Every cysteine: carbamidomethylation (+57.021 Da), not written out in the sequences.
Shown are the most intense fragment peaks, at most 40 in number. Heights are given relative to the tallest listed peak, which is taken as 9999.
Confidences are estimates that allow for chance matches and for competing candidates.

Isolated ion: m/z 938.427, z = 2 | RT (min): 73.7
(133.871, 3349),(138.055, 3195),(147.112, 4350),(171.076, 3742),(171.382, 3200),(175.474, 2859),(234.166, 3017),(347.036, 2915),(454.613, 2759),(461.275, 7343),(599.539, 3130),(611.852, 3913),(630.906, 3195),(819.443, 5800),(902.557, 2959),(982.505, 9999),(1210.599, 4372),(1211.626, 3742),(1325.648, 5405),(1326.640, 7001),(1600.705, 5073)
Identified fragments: 147.112 y1 | 171.076 b2-H2O | 461.275 y4 | 819.443 y7 | 982.505 y8 | 1210.599 y10 | 1325.648 y11 | 1326.640 y11 iso1 | 1600.705 y14
Ranking:
1) STSGSMDDLYNMINTVK | fairly high
Molecular formula: C77H126N20O30S2 | Calculated monoisotopic mass: 1874.8390 Da | Cleavages seen: 7 of 16 | Neutral mass: 1874.839 Da | Order not fixed by the main ion series: S1-S3, G4-M6, D8-L9, N11-I13, N14-V16

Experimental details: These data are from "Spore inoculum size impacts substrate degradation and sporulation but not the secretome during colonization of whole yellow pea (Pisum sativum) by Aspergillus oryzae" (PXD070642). The study's record names Lathyrus oleraceus and Aspergillus oryzae RIB40. Conditions of this sample: material: aqueous extract of colonized pea; time: 7 days; medium: whole yellow pea (solid-state fermentation). The sample was digested using trypsin. The instrument in this experiment was Orbitrap Exploris 480.